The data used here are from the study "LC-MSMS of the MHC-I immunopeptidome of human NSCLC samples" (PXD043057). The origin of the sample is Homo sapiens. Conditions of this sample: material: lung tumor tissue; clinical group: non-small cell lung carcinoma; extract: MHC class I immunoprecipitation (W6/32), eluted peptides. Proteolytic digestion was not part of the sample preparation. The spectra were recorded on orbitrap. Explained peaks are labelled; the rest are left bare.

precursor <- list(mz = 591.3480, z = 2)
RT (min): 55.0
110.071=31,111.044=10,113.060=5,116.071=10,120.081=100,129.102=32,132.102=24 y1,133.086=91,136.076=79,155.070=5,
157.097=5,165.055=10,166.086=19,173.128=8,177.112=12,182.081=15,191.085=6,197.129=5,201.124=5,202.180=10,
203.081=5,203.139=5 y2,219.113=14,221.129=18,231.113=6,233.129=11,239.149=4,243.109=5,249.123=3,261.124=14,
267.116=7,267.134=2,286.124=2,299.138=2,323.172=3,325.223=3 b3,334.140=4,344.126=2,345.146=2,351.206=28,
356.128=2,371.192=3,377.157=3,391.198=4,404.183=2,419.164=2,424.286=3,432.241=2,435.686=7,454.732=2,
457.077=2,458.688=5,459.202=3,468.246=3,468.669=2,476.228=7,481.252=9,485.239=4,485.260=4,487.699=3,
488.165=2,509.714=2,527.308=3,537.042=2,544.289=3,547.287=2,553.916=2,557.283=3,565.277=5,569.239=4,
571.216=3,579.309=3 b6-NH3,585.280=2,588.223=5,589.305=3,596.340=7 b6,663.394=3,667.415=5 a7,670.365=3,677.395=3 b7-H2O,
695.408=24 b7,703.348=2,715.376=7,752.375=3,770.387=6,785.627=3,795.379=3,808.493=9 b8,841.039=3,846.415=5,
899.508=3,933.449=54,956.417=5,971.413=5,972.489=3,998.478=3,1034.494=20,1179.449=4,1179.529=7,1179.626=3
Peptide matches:
1. KPVGVDVINGAL (probable)
Chemical formula: C53H92N14O16
Calculated mass: 1180.6816 Da
Share of listed intensity explained: 9%
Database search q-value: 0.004
Protein: Amyloid beta precursor protein binding family B member 1 (APBB1, O00213)
Protein positions: 555-566
Observed mass: 1180.681 Da
Order not shown by the fragments: K1-V3, G4-D6, N9-G10
Apparently also in the isolation window: FTSMTRLYY (2+, m/z 591.29): y1 at 182.081 | b2 at 249.123 | y2 at 345.146 | y5 at 715.376 | y6 at 846.415 | y7 at 933.449 | y8 at 1034.494